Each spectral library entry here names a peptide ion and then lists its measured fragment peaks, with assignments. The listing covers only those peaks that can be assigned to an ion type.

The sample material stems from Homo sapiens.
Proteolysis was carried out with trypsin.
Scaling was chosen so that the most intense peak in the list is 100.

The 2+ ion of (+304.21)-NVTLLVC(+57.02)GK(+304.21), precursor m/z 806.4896
215.139 [7.0] [internal TL]
227.175 [3.5] [internal LL]
305.214 [31.7] [whole tag]
328.223 [4.9] [internal TLL]
391.262 [13.1] [a1+]
419.257 [100.0] [b1+]
427.291 [3.4] [internal VTLL]
451.319 [26.7] [y1+]
490.331 [35.5] [a2+]
508.341 [49.7] [y2+]
518.326 [59.3] [b2+]
591.381 [6.9] [a3+]
601.362 [18.2] [b3-H2O+]
619.373 [90.2] [b3+]
668.372 [77.8] [y3+]
704.463 [17.0] [a4+]
714.447 [24.0] [b4-H2O+]
732.457 [92.3] [b4+]
767.440 [46.0] [y4+]
797.977 [2.8] [precursor-NH3++]
817.546 [9.8] [a5+]
845.541 [79.8] [b5+]
880.524 [26.3] [y5+]
916.617 [4.3] [a6+]
944.610 [30.6] [b6+]
993.608 [13.9] [y6+]
1076.649 [3.7] [y7-H2O+]
1094.657 [13.6] [y7+]
1104.642 [6.2] [b7+]
1193.726 [5.0] [y8+]
Estimated probability: 99%

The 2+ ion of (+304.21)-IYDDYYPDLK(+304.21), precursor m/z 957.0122
136.076 [24.4] [immonium Y]
185.092 [1.9] [internal PD-CO]
213.087 [13.4] [internal PD]
251.102 [2.6] [internal YD-CO]
279.098 [5.0] [internal YD]
305.214 [77.2] [whole tag]
326.171 [5.5] [internal PDL]
376.150 [3.9] [internal YPD]
390.304 [63.1] [a1+]
394.125 [16.1] [internal YDD]
418.298 [100.0] [b1+]
451.320 [65.6] [y1+]
553.367 [3.8] [a2+]
557.188 [4.2] [internal YDDY]
564.404 [73.5] [y2+]
581.361 [16.6] [b2+]
679.431 [7.2] [y3+]
696.388 [30.0] [b3+]
758.473 [3.2] [y4-H2O+]
776.483 [83.4] [y4+]
811.415 [74.4] [b4+]
939.549 [12.1] [y5+]
946.484 [14.3] [a5+]
974.479 [30.4] [b5+]
1102.613 [4.1] [y6+]
1109.547 [9.6] [a6+]
1137.543 [12.6] [b6+]
1217.630 [1.8] [y7+]
1349.625 [3.1] [b8+]
Estimated probability: 99%

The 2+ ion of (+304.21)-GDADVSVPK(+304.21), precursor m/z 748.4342
305.214 [9.1] [whole tag]
362.236 [4.0] [b1+]
451.320 [10.0] [y1+]
477.263 [17.3] [b2+]
520.306 [1.0] [a3+]
530.362 [1.0] [y2-H2O+]
548.302 [4.9] [b3+]
548.372 [100.0] [y2+]
647.441 [5.4] [y3+]
663.327 [42.3] [b4+]
734.400 [2.9] [a5+]
734.473 [6.0] [y4+]
762.395 [17.7] [b5+]
821.432 [3.3] [a6+]
831.417 [19.5] [b6-H2O+]
833.541 [3.6] [y5+]
849.427 [29.9] [b6+]
920.501 [7.0] [a7+]
930.485 [15.5] [b7-H2O+]
948.494 [13.0] [b7+]
1019.609 [1.0] [y7+]
Estimated probability: 99%

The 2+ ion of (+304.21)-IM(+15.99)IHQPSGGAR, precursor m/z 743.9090
110.072 [26.5] [immonium H]
112.087 [8.0] [immonium R-NH3]
157.107 [5.9] [y1-H2O+]
158.092 [10.2] [y1-NH3+]
175.119 [51.9] [y1+]
305.214 [42.8] [whole tag]
360.199 [14.5] [y4+]
370.172 [7.5] [internal QPSG]
390.304 [100.0] [a1+]
418.298 [71.3] [b1+]
430.204 [9.7] [y5-NH3+]
501.336 [30.4] [b2-CH4SO+]
527.257 [19.7] [y6-NH3+]
544.284 [62.0] [y6+]
565.334 [11.6] [b2+]
614.421 [19.1] [b3-CH4SO+]
655.315 [9.9] [y7-NH3+]
672.343 [20.7] [y7+]
678.418 [7.3] [b3+]
751.479 [19.8] [b4-CH4SO+]
792.375 [7.7] [y8-NH3+]
809.402 [33.4] [y8+]
879.537 [24.3] [b5-CH4SO+]
905.460 [5.3] [y9-NH3+]
922.486 [22.1] [y9+]
1005.523 [57.0] [y10-CH4SO+]
Estimated probability: 99%